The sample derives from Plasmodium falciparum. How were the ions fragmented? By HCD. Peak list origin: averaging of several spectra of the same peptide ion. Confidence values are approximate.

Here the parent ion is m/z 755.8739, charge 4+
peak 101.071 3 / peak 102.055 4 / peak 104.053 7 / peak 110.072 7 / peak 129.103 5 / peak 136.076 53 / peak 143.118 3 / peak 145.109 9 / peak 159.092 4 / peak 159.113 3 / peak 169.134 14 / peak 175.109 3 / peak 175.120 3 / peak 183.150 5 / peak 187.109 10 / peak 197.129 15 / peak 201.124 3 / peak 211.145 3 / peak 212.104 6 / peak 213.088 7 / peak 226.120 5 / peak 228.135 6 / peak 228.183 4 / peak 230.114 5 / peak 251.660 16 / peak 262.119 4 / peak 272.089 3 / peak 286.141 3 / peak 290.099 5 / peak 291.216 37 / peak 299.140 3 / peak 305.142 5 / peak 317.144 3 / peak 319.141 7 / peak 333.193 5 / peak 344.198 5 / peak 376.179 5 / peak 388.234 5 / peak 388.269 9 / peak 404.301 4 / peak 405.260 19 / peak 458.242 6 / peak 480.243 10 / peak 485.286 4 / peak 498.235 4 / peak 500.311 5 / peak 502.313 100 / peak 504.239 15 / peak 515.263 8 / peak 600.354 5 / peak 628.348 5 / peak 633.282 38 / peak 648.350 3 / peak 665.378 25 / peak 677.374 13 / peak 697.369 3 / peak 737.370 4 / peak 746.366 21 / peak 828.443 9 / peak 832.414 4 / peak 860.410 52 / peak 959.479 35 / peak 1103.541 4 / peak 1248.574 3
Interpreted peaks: 291.216 = y1 +K[iTRAQ4plex] | 405.260 = y2 +N | 502.313 = y3 +P | 251.660 = y3 2+ | 665.378 = y4 +Y | 333.193 = y4 2+ | 828.443 = y5 +Y | 480.243 = y6 2+ +M | 1248.574 = y9 +SSD | 305.142 = b1 +[iTRAQ4plex]-C[Carbamidomethyl] | 376.179 = b2 +A | 504.239 = b3 +Q | 633.282 = b4 +E | 746.366 = b5 +L | 860.410 = b6 +N | 959.479 = b7 +V | 388.234 = y2-NH3 | 485.286 = y3-NH3 | 648.350 = y4-NH3 | 832.414 = a6 | 159.113 = SV-CO internal | 169.134 = VP-CO internal | 187.109 = SV internal | 197.129 = VP internal | 201.124 = IS internal | 212.104 = PN internal | 228.135 = LN internal | 262.119 = FN internal | 272.089 = SSD-H2O internal | 290.099 = SSD internal | 319.141 = FNG internal | 344.198 = PVF internal | 458.242 = PVFN internal | 515.263 = PVFNG internal | 628.348 = PVFNGI internal | 101.071 = imm(Q) | 102.055 = imm(E) | 104.053 = imm(M) | 136.076 = imm(Y) | 145.109 = cleaved tag
Possible peptides: {"[iTRAQ4plex]-C[Carbamidomethyl]AQELNVPVFNGISVSSDMYYPNK[iTRAQ4plex]": 0.99}
PTMs: an iTRAQ 4-plex tag on the N-terminus, carbamidomethylation on C1 and an iTRAQ 4-plex tag on K24 | Elemental formula: C128[13C]6H206N32[15N]2O41S2 | Bonds covered: 14 of 23 | Protein match: Purine nucleoside phosphorylase (PNP, Q8I3X4) | Position in protein: 141-164